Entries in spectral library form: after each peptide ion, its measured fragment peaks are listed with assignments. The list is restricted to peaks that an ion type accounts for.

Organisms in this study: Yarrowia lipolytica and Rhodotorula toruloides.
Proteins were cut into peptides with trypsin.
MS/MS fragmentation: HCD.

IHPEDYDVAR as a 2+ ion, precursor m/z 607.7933
110.071 [7] "H immonium"
175.119 [2] "y1"
223.155 [8] "a2"
251.150 [35] "b2"
345.225 [4] "y3"
482.723 [7] "y8++"
542.247 [4] "y9-H2O++"
551.253 [9] "y9++"
620.220 [2] "internal PEDYD"
623.315 [5] "y5"
738.344 [3] "y6"
867.381 [3] "y7"
964.436 [100] "y8"
Assignment confidence: 99%

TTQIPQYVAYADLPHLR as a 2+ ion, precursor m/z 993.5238
175.117 [5] "y1"
185.091 [7] "b2-H2O"
226.117 [7] "internal PQ"
313.149 [20] "b3-H2O"
331.160 [19] "b3"
389.180 [8] "internal PQY"
416.250 [6] "a4"
444.242 [8] "b4"
522.316 [12] "y4"
559.286 [6] "internal PQYVA"
635.396 [13] "y5"
750.414 [5] "y6"
771.905 [32] "y13++"
821.461 [7] "y7"
883.465 [3] "y15-H2O++"
984.522 [15] "y8"
1055.559 [20] "y9"
1154.621 [12] "y10"
1317.696 [13] "y11"
1445.760 [4] "y12"
1542.802 [100] "y13"
Assignment confidence: 99%